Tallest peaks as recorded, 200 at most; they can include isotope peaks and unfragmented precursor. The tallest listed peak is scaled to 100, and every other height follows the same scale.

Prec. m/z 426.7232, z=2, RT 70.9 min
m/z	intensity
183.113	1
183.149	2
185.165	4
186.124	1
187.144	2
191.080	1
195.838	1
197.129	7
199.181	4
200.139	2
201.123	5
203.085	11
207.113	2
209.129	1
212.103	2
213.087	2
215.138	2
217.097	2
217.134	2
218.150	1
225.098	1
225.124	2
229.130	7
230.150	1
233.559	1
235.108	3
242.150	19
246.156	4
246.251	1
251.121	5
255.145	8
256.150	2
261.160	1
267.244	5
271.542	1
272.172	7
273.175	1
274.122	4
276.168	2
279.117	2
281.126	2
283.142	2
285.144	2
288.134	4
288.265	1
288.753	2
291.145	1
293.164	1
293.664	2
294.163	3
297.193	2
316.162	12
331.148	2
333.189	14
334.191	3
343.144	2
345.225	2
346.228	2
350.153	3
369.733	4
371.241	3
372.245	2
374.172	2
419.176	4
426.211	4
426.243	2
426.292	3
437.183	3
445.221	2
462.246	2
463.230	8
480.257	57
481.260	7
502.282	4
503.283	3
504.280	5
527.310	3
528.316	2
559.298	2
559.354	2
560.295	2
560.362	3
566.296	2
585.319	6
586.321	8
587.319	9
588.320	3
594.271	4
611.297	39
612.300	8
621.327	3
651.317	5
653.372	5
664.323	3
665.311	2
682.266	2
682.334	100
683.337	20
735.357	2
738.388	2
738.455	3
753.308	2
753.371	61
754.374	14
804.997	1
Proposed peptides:
* VAAMFSAR: 0.99
Molecular formula: C37H61N11O10S | Calculated monoisotopic mass: 851.4324 Da | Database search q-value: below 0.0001 | Source protein: Acetolactate synthase small subunit (ilvN, Q8KER6) | Protein positions: 19-26 | Stretches of unproven order: A7-R8
Interpreted peaks:
246.16,y2
333.19,y3
480.26,y4
611.30,y5
682.33,y6
753.37,y7
242.15,b3
229.13,y2-NH3
316.16,y3-NH3
462.25,y4-H2O
463.23,y4-NH3
594.27,y5-NH3
664.32,y6-H2O
665.31,y6-NH3
735.36,y7-H2O
203.09,int(AM)
207.11,int(FS-CO)
217.10,int(FS-H2O)
235.11,int(FS)
251.12,int(MF-CO)
274.12,int(AAM)
279.12,int(MF)
350.15,int(AMF)
437.18,int(AMFS)
334.19,y3+i
481.26,y4+i
612.30,y5+i
683.34,y6+i
754.37,y7+i

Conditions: The sample under study is from Chlorobaculum tepidum TLS. Experimental condition: material: whole cell lysate; time: 20 hours post incubation. The peptides come from proteins digested with trypsin. Fragmentation was carried out by HCD.